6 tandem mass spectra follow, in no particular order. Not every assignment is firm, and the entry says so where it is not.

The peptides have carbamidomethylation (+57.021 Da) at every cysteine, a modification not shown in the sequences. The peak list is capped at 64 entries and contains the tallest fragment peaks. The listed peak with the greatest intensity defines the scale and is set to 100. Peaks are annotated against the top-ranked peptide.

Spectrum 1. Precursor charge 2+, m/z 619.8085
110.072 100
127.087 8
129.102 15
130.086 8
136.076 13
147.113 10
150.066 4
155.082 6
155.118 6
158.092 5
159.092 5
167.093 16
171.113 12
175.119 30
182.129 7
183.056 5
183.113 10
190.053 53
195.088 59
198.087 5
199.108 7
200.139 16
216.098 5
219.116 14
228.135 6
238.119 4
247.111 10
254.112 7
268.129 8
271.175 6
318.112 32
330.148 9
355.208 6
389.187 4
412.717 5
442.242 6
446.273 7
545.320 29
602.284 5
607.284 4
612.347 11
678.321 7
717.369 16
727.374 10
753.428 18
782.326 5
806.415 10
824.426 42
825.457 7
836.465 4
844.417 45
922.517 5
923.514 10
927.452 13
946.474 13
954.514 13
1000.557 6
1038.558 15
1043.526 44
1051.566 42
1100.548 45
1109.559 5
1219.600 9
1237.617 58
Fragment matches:
110.072,Imm-H
158.092,y1-NH3
159.092,Imm-W
167.093,a2
175.119,y1
195.088,b2
271.175,y2-NH3
545.320,y4
717.369,y6
946.474,y8
1043.526,y9
1100.548,y10
1237.617,p
Likeliest peptide: HGPTQGDAWIR picked at isotope +1 - 99%
Modifications: none
Monoisotopic mass: 1236.6000 Da
Cleavages seen: 6 of 10
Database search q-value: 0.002

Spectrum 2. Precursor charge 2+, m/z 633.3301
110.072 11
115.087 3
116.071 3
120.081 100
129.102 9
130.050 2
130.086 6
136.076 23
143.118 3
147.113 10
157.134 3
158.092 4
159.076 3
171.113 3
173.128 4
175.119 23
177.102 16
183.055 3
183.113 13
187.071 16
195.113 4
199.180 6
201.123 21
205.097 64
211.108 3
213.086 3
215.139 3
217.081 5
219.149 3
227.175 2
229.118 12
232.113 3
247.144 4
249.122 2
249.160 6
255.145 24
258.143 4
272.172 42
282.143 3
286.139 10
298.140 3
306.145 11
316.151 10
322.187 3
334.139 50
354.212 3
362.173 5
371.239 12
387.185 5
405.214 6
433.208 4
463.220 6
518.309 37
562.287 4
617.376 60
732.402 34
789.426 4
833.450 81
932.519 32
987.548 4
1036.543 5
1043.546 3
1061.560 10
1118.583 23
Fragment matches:
120.081,Imm-F
158.092,y1-NH3
159.076,int(GE-CO)
173.128,int(VT-CO)
175.119,y1
177.102,a2
183.113,int(VT-H2O)
187.071,int(GE)
201.123,int(VT)
205.097,b2
211.108,int(EV-H2O)
217.081,int(TD)
219.149,int(VF-CO)
229.118,int(EV)
247.144,int(VF)
255.145,y2-NH3
272.172,y2
286.139,int(GEV)
298.140,int(VTD-H2O)
306.145,a3
316.151,int(VTD)
334.139,b3
354.212,y3-NH3
362.173,int(DVF)
371.239,y3
387.185,int(GEVT)
405.214,a4
433.208,b4
463.220,int(TDVF)
518.309,y4
617.376,y5
732.402,y6
833.450,y7
932.519,y8
1043.546,y9-H2O
1061.560,y9
1118.583,y10
Likeliest peptide: FGEVTDVFVPR - 99%
Modifications: none
Monoisotopic mass: 1264.6452 Da
Cleavages seen: 10 of 10
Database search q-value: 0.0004
Protein match: SFRICE_000445 (LOC118262710, A0A2H1WSU8)
Location: 227-237

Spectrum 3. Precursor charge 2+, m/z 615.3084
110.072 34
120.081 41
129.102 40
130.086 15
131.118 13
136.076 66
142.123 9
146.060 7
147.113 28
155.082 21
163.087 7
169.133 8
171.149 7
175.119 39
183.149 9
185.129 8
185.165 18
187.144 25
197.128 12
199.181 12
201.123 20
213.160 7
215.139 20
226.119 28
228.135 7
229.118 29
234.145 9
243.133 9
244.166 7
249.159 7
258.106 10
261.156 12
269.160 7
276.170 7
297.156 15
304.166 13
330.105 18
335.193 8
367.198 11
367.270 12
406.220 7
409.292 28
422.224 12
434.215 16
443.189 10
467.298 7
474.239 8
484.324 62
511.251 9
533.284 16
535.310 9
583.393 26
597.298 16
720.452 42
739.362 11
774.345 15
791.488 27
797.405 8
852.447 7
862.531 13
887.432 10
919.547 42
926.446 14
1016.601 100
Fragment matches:
120.081,Imm-F
129.102,y1-H2O
130.086,y1-NH3
147.113,y1
234.145,y2
276.170,a2
304.166,b2
335.193,y3
422.224,y4
535.310,y5
797.405,y7
926.446,y8
Likeliest peptide: LW[Trp->Kynurenin]EFDLSTSK - 40%; else anything else - 60%

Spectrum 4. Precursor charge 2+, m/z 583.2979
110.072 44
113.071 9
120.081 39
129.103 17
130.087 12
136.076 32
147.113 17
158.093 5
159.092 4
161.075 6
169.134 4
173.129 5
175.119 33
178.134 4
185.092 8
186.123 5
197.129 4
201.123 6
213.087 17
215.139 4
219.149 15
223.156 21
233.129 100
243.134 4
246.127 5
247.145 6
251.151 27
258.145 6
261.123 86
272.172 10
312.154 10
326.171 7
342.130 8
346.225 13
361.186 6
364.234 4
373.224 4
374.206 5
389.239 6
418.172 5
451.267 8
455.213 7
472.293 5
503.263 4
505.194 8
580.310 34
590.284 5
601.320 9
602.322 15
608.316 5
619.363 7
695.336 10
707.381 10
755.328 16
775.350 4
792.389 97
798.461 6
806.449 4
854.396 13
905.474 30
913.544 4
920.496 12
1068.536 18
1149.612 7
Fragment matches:
136.076,Imm-Y
158.093,y1-NH3
175.119,y1
185.092,int(PD-CO)
213.087,int(PD)
233.129,a2
261.123,b2
326.171,int(LPD)
342.130,int(PDE)
374.206,b3
451.267,y3
455.213,int(LPDE)
505.194,int(PDEY)
580.310,y4
695.336,y5
792.389,y6
905.474,y7
1068.536,y8
Likeliest peptide: PYLPDEYLR - 99%
Modifications: none
Monoisotopic mass: 1164.5815 Da
Cleavages seen: 7 of 8
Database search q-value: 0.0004

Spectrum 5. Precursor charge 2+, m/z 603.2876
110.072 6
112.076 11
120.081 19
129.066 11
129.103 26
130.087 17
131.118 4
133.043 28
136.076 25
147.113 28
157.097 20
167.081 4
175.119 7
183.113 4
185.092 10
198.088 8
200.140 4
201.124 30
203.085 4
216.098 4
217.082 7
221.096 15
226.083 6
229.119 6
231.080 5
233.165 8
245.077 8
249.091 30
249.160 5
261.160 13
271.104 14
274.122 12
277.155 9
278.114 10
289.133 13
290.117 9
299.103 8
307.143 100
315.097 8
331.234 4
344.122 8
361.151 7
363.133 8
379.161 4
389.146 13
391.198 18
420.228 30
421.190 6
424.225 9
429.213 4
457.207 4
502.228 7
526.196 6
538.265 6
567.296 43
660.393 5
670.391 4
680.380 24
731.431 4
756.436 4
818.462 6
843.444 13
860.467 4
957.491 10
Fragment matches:
120.081,Imm-F
129.103,y1-H2O
130.087,y1-NH3
133.043,Imm-C(cam)
136.076,Imm-Y
147.113,y1
185.092,b2-CH4SO
198.088,int(TN-H2O)
216.098,int(TN)
221.096,a2
231.080,b2-H2O
233.165,int(LF-CO)
249.091,b2
249.160,int(YL-CO)
261.160,int(LF)
274.122,int(IC)
277.155,int(YL)
278.114,int(NY)
289.133,y2-H2O
290.117,y2-NH3
307.143,y2
361.151,int(TNY-H2O)
363.133,b3
379.161,int(TNY)
391.198,int(NYL)
420.228,y3
421.190,int(FIC)
424.225,int(YLF)
526.196,b4
538.265,int(NYLF)
567.296,y4
680.380,y5
843.444,y6
957.491,y7
Likeliest peptide: M[Oxidation]TNYLFICK - 99%
Modifications: oxidation on M1
Monoisotopic mass: 1204.5621 Da
Cleavages seen: 7 of 8
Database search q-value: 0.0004

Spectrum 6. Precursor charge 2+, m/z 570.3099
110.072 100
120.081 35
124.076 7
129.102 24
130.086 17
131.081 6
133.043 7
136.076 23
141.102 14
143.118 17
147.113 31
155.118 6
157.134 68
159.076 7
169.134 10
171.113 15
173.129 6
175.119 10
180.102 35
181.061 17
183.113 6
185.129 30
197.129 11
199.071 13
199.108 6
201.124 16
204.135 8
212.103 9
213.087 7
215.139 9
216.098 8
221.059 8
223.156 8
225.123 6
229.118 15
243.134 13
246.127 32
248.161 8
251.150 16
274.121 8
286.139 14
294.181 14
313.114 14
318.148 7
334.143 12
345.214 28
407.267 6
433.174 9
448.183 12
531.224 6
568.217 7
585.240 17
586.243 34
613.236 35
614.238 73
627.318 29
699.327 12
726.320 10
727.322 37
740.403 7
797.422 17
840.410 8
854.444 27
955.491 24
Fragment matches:
120.081,Imm-F
129.102,y1-H2O
130.086,y1-NH3
147.113,y1
157.134,a2
185.129,b2
216.098,int(TGG)
294.181,y2
334.143,int(IGM[Dioxidation])
407.267,y3
627.318,y5
740.403,y6
797.422,y7
854.444,y8
955.491,y9
Likeliest peptide: ALTGGIGM[Dioxidation]LFK - 90%
Modifications: dioxidation on M8
Monoisotopic mass: 1138.6056 Da
Cleavages seen: 8 of 10
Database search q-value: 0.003

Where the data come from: The study's record names Spodoptera frugiperda and Trichoplusia ni. Cleaved with trypsin. The software merged each recognised isotope cluster into one peak at charge 1.